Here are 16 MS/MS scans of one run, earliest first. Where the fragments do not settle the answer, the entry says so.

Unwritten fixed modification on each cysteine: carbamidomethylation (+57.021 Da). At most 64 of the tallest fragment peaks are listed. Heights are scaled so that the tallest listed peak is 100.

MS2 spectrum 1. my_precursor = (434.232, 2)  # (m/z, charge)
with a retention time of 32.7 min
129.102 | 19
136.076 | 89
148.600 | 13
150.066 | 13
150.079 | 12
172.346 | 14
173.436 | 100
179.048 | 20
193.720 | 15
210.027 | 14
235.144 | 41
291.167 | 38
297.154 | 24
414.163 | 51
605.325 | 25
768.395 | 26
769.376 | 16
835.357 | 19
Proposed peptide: VYNTVSGK
Match confidence: 0.90
Modified residues: none; Protein match: WD repeat-containing protein 62 (Wdr62, Q3U3T8)
Annotated peaks: y3 291.167; y6 605.325; y7 768.395; y1-H2O 129.102; a2 235.144; Y immonium 136.076

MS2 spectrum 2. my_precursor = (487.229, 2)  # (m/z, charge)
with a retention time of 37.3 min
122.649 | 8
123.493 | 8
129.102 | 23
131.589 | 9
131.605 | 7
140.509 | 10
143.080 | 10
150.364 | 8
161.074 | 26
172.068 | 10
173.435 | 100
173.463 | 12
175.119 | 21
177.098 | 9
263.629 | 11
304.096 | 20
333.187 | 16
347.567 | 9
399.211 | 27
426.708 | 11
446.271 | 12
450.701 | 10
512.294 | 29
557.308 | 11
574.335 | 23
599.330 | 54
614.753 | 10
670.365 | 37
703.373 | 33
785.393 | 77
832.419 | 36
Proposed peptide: GMDASLSHR
Match confidence: 0.99
Modified residues: none; Protein match: HAUS augmin-like complex subunit 1 (Haus1, Q8BHX1)
Annotated peaks: y1 175.119; y3 399.211; y4 512.294; y5 599.330; y6 670.365; y7 785.393; b3 304.096; a2 161.074
Further peaks fit a co-eluting peptide: AAEEQLSAR (2+), giving b2 143.080; y3 333.187; y4 446.271; y5 574.335; y6 703.373; y7 832.419

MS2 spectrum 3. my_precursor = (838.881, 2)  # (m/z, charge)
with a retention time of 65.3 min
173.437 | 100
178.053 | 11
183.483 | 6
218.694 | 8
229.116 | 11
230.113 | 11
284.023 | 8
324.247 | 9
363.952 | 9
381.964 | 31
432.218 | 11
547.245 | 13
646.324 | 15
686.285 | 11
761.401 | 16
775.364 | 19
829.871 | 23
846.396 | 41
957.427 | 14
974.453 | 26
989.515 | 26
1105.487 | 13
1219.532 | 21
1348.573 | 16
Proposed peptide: QTVENMQAEVDEQR
Match confidence: 0.99
Modified residues: none; Protein match: TBC1 domain family member 31 (Tbc1d31, Q6NXY1)
Annotated peaks: y3 432.218; y4 547.245; y5 646.324; y6 775.364; y7 846.396; y8 974.453; y9 1105.487; y10 1219.532; y11 1348.573; b2 230.113; y8-NH3 957.427; b6-NH3 686.285; parent-H2O++ 829.871; internal VE 229.116

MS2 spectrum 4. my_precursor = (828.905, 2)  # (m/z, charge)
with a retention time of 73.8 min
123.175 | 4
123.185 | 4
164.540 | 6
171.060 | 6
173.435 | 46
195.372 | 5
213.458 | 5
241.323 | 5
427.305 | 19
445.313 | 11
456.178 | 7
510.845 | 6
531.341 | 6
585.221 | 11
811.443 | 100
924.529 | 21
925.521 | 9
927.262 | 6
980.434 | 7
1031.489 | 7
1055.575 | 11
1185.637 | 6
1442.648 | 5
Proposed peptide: QSQEEMLPSGPAVQR
Match confidence: 0.60
Other candidates: none of these [0.40]
Annotated peaks: y8 811.443; y9 924.529; y10 1055.575; b4-NH3 456.178; b5-NH3 585.221

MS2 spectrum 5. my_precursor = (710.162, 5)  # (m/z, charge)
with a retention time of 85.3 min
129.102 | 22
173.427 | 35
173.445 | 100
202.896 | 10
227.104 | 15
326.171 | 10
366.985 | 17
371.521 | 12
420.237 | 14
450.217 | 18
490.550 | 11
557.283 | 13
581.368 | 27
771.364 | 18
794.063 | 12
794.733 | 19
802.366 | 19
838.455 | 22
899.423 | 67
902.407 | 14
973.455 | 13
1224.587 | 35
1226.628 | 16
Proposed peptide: KPELLQEETVPASHSSGFLGSKPEVPGPQEESR
Match confidence: 0.60
Other candidates: none of these [0.40]
Annotated peaks: y7 802.366; y8 899.423; y8++ 450.217; y11 1224.587; y23+++ 794.063; b5 581.368; b7 838.455; internal PEV 326.171

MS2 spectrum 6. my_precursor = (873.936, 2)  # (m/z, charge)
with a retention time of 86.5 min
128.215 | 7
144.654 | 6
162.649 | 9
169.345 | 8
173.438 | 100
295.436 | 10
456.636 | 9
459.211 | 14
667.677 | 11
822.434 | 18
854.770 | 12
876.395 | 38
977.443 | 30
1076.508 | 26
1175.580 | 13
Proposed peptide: LSEEIVVTPNQDSGMK
Match confidence: 0.90
Modified residues: none; Protein match: Zinc finger CCCH domain-containing protein 14 (Zc3h14, Q8BJ05)
Annotated peaks: y8 876.395; y9 977.443; y10 1076.508; y11 1175.580; b4 459.211

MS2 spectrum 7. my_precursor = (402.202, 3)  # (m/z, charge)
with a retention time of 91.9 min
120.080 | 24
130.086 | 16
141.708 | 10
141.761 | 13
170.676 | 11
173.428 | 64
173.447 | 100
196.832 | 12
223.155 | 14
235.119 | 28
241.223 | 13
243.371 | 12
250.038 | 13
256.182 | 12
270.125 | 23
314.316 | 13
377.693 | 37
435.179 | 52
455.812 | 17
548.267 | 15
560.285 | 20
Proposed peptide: (-17.03)-QWHIPHFEK
Match confidence: 0.90
Modified residues: cyclisation to pyroglutamate on the N-terminus; Protein match: Spermatogenesis-associated protein 20 (Spata20, Q80YT5)
Annotated peaks: y4 560.285; b3 435.179; b4 548.267; y1-NH3 130.086; a2 270.125; F immonium 120.080

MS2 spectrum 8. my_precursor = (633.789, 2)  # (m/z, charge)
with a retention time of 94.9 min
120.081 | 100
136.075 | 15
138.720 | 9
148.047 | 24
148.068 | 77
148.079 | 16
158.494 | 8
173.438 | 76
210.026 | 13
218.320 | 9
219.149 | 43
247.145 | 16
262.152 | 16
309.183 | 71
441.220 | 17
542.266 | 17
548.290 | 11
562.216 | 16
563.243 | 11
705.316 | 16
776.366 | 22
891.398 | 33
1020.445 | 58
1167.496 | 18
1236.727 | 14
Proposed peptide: VFEDAYTYMK
Match confidence: 0.99
Modified residues: none; Protein match: Dynein axonemal heavy chain 8 (Dnah8, Q91XQ0)
Annotated peaks: y3 441.220; y4 542.266; y5 705.316; y6 776.366; y7 891.398; y8 1020.445; y9 1167.496; b2 247.145; a2 219.149; F immonium 120.081; Y immonium 136.075

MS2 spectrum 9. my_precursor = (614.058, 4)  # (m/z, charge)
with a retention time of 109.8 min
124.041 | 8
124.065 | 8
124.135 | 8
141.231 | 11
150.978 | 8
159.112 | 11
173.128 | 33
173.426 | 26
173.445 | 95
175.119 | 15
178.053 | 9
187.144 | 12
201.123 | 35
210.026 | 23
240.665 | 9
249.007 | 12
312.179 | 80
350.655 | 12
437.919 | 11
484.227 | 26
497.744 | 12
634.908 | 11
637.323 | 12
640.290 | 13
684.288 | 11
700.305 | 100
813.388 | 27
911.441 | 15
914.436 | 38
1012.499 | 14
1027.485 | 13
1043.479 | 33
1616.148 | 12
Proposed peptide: LSVTGIMGHSVQTVETISEGDHR
Match confidence: 0.90
Modified residues: none; Protein match: Gem-associated protein 6 (Gemin6, Q9CX53)
Annotated peaks: y1 175.119; y2 312.179; y4 484.227; y6 700.305; y6++ 350.655; y7 813.388; y8 914.436; y9 1043.479; b2 201.123; a2 173.128

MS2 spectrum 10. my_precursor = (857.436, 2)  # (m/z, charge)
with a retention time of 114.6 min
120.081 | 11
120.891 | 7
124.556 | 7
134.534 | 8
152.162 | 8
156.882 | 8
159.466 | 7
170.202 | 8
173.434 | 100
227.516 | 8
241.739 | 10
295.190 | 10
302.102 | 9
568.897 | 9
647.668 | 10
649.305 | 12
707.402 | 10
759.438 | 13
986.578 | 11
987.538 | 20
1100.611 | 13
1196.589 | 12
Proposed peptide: EGDPGGTLEVTEAALVR
Match confidence: 0.90
Modified residues: none; Protein match: Gamma-tubulin complex component 3 (Tubgcp3, P58854)
Annotated peaks: y7 759.438; y9 987.538; y10 1100.611; b3 302.102

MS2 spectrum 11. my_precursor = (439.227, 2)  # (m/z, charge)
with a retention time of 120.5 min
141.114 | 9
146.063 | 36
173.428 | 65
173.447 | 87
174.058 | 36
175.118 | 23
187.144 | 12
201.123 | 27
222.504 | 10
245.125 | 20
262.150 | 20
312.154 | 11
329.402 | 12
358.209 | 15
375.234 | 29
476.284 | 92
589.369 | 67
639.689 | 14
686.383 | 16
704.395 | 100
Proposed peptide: (+42.01)-MDLTLSR
Match confidence: 0.99
Modified residues: acetylation on the N-terminus; Protein match: BBSome complex member BBS7 (Bbs7, Q8K2G4)
Annotated peaks: y1 175.118; y2 262.150; y3 375.234; y4 476.284; y5 589.369; y6 704.395; b1 174.058; y2-NH3 245.125; y3-NH3 358.209; y6-H2O 686.383; a1 146.063; internal LS 201.123

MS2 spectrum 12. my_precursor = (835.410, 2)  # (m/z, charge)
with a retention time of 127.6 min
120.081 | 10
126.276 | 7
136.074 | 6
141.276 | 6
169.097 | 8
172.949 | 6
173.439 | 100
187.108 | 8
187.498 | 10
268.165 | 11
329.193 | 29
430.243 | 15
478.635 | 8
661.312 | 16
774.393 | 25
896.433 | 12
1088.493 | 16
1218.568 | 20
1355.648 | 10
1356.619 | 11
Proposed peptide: (-17.03)-QIVQGCNILCATPGR
Match confidence: 0.90
Modified residues: cyclisation to pyroglutamate on the N-terminus; Protein match: ATP-dependent RNA helicase DDX4 (Ddx4, Q61496)
Annotated peaks: y3 329.193; y4 430.243; y6 661.312; y7 774.393; y11 1218.568; b8 896.433

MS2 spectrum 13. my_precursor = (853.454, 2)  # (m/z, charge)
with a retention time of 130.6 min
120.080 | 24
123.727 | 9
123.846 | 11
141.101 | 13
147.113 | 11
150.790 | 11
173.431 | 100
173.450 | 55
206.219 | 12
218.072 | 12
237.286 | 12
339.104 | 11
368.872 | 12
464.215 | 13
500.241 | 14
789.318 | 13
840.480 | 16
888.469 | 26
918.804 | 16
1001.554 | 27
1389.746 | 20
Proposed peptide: TSQFQLIQEELLEK
Match confidence: 0.90
Modified residues: none; Protein match: Coiled-coil domain-containing protein 18 (Ccdc18, Q640L5)
Annotated peaks: y1 147.113; y7 888.469; y8 1001.554; b4 464.215; F immonium 120.080

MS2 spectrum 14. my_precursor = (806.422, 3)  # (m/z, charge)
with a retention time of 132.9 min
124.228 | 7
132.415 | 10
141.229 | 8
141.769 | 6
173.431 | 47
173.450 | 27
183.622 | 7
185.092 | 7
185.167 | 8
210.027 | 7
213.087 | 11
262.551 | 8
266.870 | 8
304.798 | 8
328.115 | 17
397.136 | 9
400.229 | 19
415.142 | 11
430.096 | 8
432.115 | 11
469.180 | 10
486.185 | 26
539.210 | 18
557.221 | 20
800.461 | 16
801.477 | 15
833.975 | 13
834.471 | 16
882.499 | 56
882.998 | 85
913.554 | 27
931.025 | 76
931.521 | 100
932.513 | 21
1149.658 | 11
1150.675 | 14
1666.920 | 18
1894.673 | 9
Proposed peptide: SPDDAAPPPAYSVHVLSSLLPGAR
Match confidence: 0.90
Modified residues: none; Protein match: Tesmin (Tesmin, Q9WTJ6)
Annotated peaks: y4 400.229; y8 800.461; y9 913.554; y11 1149.658; y16 1666.920; y16++ 833.975; y17++ 882.499; y18++ 931.025; b2 185.092; b4 415.142; b5 486.185; b6 557.221; b4-H2O 397.136; b6-H2O 539.210; internal PD 213.087; internal PDD 328.115; y16++ isotope 834.471; y17++ isotope 882.998; y18++ isotope 931.521

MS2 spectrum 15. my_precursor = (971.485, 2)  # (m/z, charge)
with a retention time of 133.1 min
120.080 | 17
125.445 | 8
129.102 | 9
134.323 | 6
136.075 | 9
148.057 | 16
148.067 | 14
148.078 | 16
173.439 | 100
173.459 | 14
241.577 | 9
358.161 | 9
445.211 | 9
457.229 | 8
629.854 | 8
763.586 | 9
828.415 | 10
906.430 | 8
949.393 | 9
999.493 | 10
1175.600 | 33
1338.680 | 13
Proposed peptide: EVEVFYPDFGNIGTVQK
Match confidence: 0.90
Modified residues: none; Protein match: Tudor domain-containing protein 5 (Tdrd5, Q5VCS6)
Annotated peaks: y11 1175.600; y12 1338.680; b3 358.161; b4 457.229; y1-H2O 129.102; F immonium 120.080; Y immonium 136.075

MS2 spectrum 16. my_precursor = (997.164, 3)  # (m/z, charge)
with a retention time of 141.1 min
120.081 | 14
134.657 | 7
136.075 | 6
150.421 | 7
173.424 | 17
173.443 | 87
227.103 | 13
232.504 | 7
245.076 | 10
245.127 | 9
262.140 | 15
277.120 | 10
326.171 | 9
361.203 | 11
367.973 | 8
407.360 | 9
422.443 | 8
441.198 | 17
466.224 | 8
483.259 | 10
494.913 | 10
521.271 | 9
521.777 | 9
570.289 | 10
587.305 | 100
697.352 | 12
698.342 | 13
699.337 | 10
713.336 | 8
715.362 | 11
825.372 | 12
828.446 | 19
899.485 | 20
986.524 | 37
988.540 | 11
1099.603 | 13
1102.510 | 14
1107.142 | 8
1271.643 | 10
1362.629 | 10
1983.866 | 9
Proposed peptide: ETPFLSNPGTNLVFEDEISALQPEVDK
Match confidence: 0.90
Modified residues: none
Annotated peaks: y2 262.140; y3 361.203; y5 587.305; y6 715.362; y7 828.446; y8 899.485; y9 986.524; y10 1099.603; b12 1271.643; y6-H2O 697.352; y6-NH3 698.342; b5-H2O 570.289; internal PE 227.103; internal ED 245.076; internal PF 245.127; internal FE 277.120; internal PEV 326.171; internal PEVD 441.198; internal PGTNL 483.259; F immonium 120.081

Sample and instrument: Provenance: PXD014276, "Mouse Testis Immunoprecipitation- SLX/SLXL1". Organism: Mus musculus. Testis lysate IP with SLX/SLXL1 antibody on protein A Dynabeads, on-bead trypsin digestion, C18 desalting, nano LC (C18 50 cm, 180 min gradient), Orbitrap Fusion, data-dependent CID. Enzyme: trypsin. MS/MS fragmentation: HCD.